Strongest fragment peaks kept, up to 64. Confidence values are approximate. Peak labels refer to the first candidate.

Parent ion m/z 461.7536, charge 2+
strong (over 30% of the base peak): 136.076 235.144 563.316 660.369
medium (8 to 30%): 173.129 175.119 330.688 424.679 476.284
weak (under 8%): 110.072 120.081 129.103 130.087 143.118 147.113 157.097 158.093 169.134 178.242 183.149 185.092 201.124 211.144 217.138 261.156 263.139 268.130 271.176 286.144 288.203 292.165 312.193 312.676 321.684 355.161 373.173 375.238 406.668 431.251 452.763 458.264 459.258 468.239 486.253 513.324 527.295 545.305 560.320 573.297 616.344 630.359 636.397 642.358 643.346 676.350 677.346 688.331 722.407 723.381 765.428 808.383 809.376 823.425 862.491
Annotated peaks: {"175.119": "y1", "288.203": "y2", "375.238": "y3", "476.284": "y4", "563.316": "y5", "660.369": "y6", "330.688": "y6++", "823.425": "y7", "263.139": "b2", "158.093": "y1-NH3", "271.176": "y2-NH3", "459.258": "y4-NH3", "545.305": "y5-H2O", "642.358": "y6-H2O", "643.346": "y6-NH3", "321.684": "y6-H2O++", "235.144": "a2", "157.097": "internal PS-CO", "173.129": "internal SI-CO", "185.092": "internal PS", "201.124": "internal SI", "373.173": "internal PSTS", "486.253": "internal PSTSI", "136.076": "Imm-Y"}
Best candidate: VYPSTSIR (prob. 0.99)
Mods: none
Elemental formula: C41H67N11O13
Calculated mass: 921.4920 Da
Explained intensity: 76%
Backbone bonds with an ion: 7 of 7
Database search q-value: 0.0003
Neutral mass: 921.493 Da

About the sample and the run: The origin of the sample is Moorella thermoacetica ATCC 39073. Sample details: strain: ATCC 39073. For digestion, trypsin was used. Recorded with HCD fragmentation (instrument: Orbitrap Fusion Lumos).